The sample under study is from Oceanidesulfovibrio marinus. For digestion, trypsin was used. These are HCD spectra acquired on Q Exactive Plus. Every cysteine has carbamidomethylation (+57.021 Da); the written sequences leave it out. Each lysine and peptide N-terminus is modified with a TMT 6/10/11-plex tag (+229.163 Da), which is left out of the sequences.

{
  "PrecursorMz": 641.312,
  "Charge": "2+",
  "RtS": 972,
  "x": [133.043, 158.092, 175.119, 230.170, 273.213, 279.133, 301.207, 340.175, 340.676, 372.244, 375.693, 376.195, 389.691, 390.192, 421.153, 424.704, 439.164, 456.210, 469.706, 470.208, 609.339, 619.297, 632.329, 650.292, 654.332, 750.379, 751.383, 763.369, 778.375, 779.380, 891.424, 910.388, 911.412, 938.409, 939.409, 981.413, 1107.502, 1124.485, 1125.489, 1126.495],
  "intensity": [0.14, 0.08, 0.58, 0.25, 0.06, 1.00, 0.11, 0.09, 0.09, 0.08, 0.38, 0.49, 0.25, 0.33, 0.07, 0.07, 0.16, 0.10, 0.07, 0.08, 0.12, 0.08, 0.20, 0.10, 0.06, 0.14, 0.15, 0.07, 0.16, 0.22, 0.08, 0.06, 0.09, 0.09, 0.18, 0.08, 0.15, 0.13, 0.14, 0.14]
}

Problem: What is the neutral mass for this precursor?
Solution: In daltons, 1280.609, from (m/z − 1.00728) × 2.

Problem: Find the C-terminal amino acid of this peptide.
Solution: Arginine (R)

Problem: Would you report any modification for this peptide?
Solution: The answer is no.

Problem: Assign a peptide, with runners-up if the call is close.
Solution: AAMEMQTDR
Probability correct: 0.99
Also possible: none

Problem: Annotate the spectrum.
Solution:
175.119 y1+
650.292 y5+
981.413 y8+
301.207 b1+
372.244 b2+
632.329 b4+
763.369 b5+
891.424 b6+
1107.502 b8+
158.092 y1-NH3+
273.213 a1+
230.170 whole tag

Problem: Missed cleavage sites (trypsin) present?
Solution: Missed sites: 0.

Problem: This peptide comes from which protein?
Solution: Type II glyceraldehyde-3-phosphate dehydrogenase (DQK91_05235, A0A6P1ZL63), residues 314 to 322.

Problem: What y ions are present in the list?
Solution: y1, y5 and y8.